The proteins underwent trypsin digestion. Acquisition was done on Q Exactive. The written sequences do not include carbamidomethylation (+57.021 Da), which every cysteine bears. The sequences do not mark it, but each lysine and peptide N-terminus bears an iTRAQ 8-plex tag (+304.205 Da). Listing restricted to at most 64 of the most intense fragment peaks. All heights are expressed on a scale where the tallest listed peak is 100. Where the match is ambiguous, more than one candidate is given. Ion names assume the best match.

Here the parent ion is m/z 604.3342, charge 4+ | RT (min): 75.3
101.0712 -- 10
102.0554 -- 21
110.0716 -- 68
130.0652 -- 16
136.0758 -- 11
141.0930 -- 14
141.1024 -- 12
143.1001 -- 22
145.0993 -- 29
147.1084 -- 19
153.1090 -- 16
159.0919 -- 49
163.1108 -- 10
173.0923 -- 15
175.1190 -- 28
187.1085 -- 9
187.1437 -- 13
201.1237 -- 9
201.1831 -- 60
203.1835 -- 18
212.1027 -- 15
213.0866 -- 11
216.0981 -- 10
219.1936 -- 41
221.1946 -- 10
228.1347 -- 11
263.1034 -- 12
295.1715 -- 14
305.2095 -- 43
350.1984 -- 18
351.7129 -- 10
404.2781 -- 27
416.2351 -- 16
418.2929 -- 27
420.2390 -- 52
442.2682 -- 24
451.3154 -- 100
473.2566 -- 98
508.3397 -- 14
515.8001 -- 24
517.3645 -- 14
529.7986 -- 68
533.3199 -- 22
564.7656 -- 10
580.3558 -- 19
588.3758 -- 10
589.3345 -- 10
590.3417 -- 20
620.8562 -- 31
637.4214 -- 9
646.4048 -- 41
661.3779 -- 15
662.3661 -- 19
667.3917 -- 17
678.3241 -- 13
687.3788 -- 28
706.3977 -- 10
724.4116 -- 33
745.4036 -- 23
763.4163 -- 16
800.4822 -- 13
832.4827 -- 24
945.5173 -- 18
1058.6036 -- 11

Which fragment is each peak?
451.32  y(1) +K
580.36  y(2) +E
667.39  y(3) +S
724.41  y(4) +G
442.27  b(1) +H
589.33  b(2) +F
295.17  b(2)^2
351.71  b(3)^2 +L
416.24  b(4)^2 +E
945.52  b(5) +N
473.26  b(5)^2
1058.60  b(6) +L
529.80  b(6)^2
706.40  y(4)-H2O
620.86  b(8)-H2O^2
102.06  imm E
110.07  imm H
305.21  whole tag

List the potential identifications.
HFLENLVTAFDVGSEK
Reliability: 99%

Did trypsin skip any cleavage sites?
No missed cleavages.